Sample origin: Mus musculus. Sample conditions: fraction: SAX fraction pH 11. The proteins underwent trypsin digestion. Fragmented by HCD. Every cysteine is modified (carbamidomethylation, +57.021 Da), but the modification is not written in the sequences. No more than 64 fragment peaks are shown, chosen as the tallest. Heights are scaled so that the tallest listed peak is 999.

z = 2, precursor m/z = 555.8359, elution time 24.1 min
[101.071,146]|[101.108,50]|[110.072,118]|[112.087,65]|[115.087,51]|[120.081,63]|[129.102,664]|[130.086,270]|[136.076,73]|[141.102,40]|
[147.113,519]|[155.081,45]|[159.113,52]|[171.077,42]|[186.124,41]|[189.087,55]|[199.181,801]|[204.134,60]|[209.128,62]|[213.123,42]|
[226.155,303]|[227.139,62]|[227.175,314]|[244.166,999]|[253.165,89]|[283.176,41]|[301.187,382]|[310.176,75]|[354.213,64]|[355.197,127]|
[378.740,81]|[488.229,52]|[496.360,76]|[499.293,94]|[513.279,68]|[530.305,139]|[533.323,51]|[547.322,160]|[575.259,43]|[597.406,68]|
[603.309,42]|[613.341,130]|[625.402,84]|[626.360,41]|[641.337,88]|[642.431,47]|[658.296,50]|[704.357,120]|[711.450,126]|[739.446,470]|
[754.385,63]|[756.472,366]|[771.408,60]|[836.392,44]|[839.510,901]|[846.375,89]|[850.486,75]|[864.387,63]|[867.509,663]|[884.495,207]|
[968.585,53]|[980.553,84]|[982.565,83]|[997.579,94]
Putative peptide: LLIRENQPK (very high, 99%)
Modifications: none
Elemental formula: C49H87N15O14
Mass error: +1.4 ppm
Intensity explained: 73%
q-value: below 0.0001
Residues the ladder does not order: none
Fragment matches: 101.071 = Imm-Q, 101.108 = Imm-K, 112.087 = Imm-R-NH3, 129.102 = y1-H2O, 130.086 = y1-NH3, 147.113 = y1, 199.181 = a2, 226.155 = y2-H2O, 227.139 = y2-NH3, 227.175 = b2, 244.166 = y2, 354.213 = y3-H2O, 355.197 = y3-NH3, 496.360 = b4, 499.293 = y8 2+, 513.279 = int. IREN, 547.322 = precursor-NH3 2+, 597.406 = a5, 625.402 = b5, 711.450 = a6, 739.446 = b6, 754.385 = y6-NH3, 771.408 = y6, 839.510 = a7, 850.486 = b7-NH3, 867.509 = b7, 884.495 = y7, 980.553 = y8-NH3, 997.579 = y8
Probable second peptide in the scan: ERAMSTTSVTSSQPGK/3 at m/z 556.27, with 204.134 = y2, 301.187 = y3, 488.229 = b4, 575.259 = b5, 603.309 = y6, 704.357 = y7, 864.387 = b8